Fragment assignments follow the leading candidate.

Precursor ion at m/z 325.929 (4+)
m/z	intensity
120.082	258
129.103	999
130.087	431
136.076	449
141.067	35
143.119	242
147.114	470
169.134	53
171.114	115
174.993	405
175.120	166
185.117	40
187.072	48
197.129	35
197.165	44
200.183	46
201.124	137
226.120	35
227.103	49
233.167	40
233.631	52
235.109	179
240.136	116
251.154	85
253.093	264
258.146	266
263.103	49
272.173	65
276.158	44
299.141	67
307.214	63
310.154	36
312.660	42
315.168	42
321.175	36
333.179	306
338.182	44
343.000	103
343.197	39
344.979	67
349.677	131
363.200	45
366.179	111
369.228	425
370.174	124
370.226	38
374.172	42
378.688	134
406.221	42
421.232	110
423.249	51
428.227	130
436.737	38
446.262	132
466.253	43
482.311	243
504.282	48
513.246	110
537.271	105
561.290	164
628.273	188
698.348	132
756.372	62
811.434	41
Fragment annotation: 147.114: y1; 276.158: y2; 333.179: y3; 446.262: y4; 561.290: y5; 698.348: y6; 349.677: y6²⁺; 811.434: y7; 406.221: y7²⁺; 537.271: y9²⁺; 343.197: b3; 428.227: b7²⁺; 129.103: y1-H2O; 130.087: y1-NH3; 258.146: y2-H2O; 315.168: y3-H2O; 366.179: internal-IHD; 504.282: internal-KDFI; 513.246: internal-DFIH; 120.082: imm. F
Assignment: VKDFIHDIGEK (99%)
Order not shown by the fragments: V1-K2

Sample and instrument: Origin (species): Arabidopsis thaliana. Conditions of this sample: strain: Col-0; genotype: wild type; material: seedlings (cotyledons); treatment: lincomycin; time: 6 days after sowing; extract: soluble protein fraction. Digested with trypsin. Instrument used: Q Exactive.